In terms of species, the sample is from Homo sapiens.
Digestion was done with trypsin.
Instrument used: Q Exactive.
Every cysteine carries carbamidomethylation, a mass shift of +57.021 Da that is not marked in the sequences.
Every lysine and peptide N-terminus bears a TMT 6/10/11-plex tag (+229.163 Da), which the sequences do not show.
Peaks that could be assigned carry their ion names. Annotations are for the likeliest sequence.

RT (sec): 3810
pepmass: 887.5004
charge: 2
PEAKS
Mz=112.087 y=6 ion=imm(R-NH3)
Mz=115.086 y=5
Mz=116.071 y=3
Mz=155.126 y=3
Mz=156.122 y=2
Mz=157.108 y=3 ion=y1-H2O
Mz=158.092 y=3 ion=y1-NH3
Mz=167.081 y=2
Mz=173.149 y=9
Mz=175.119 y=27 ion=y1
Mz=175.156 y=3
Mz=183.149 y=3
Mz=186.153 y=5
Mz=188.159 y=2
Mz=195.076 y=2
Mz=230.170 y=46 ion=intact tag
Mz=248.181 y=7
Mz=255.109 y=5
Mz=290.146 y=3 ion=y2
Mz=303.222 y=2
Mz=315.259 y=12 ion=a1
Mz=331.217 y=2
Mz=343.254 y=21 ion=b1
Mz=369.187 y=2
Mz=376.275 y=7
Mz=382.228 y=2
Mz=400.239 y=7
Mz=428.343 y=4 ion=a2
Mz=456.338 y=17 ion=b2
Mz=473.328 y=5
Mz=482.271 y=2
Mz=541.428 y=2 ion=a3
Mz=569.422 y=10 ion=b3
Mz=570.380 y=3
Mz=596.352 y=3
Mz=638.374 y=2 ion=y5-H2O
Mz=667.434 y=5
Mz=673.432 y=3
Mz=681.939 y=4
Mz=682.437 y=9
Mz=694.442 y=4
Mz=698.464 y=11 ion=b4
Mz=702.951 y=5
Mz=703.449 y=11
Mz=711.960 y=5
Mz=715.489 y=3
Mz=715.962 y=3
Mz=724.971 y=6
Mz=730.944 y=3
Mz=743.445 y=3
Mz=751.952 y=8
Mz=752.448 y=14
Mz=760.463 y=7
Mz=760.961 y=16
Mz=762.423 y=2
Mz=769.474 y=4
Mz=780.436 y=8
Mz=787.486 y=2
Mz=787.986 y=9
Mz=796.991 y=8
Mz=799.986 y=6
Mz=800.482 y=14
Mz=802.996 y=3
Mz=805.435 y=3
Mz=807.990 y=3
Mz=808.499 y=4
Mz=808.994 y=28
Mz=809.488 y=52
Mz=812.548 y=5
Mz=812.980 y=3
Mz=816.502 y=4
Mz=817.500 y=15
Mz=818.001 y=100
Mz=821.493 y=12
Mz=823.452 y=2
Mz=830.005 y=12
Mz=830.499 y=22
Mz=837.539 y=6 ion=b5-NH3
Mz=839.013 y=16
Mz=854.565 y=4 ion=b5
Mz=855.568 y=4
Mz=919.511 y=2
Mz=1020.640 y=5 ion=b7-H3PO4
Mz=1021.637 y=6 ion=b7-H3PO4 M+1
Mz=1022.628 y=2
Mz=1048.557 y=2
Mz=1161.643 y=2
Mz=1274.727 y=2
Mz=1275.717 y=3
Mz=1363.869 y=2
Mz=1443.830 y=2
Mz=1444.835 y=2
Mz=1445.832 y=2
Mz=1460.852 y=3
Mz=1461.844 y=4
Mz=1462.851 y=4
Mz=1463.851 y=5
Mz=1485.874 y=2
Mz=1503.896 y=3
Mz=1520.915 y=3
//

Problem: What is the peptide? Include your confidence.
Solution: LLLERPS(+79.97)PIRDR [very high]

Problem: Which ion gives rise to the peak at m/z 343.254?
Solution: m/z 343.254, ion b1, the first residue (L), charge 1+.

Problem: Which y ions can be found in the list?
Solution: y1 and y2.

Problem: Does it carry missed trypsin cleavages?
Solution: 1 missed: after R10.

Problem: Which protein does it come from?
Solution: RNA-binding protein 15 (RBM15, Q96T37), residues 694 to 705.